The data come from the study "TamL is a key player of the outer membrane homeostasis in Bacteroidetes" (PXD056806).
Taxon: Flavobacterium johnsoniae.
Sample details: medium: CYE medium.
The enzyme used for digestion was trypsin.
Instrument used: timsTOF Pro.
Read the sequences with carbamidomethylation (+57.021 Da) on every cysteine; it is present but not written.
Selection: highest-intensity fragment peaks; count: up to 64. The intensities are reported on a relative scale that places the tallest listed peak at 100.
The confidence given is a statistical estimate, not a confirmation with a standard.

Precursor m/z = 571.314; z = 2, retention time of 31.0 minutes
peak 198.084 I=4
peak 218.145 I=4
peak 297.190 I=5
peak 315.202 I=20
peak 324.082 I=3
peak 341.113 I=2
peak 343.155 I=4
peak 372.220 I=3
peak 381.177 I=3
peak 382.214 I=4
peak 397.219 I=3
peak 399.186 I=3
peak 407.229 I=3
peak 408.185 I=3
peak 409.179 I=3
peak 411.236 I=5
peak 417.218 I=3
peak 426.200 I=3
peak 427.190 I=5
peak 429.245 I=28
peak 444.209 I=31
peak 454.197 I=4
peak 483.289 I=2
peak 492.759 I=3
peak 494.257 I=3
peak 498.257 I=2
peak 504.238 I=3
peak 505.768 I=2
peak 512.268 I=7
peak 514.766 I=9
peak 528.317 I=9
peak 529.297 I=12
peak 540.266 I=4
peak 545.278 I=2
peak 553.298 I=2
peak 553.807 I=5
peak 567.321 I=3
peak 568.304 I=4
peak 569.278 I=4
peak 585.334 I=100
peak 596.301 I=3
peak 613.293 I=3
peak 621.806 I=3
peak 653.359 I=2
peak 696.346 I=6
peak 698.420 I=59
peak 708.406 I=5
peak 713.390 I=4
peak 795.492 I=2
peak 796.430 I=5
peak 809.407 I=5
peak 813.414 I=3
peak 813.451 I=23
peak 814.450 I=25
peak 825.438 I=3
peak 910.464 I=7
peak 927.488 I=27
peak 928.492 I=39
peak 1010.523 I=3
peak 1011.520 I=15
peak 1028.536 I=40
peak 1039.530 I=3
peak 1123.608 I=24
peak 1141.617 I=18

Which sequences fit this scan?
LTNDLGVNPAK [99%]

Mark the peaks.
585.334 y6; 698.420 y7; 1028.536 y10; 444.209 b4; 429.245 y4; 927.488 y9; 813.451 y8; 315.202 y3; 1141.617 p; 1011.520 y10-NH3; 528.317 y5; 514.766 y10++; 910.464 y9-NH3; 796.430 y8-NH3; 297.190 y3-H2O; 809.407 b8-H2O; 411.236 y4-H2O; 540.266 b5-NH3; 713.390 b7; 568.304 y6-NH3; 1010.523 y10-H2O; 426.200 b4-H2O; 596.301 b6-H2O; 407.229 y8++; 505.768 y10-H2O++

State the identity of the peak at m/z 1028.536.
m/z: 1028.536 | Ion: y10 | Description: the last 10 residues (TNDLGVNPAK), charge 1+

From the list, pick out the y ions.
y3, y4, y5, y6, y7, y8, y9 and y10.

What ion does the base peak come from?
The peak at m/z 585.334 comes from y6, that is, the last 6 residues (GVNPAK), charge 1+.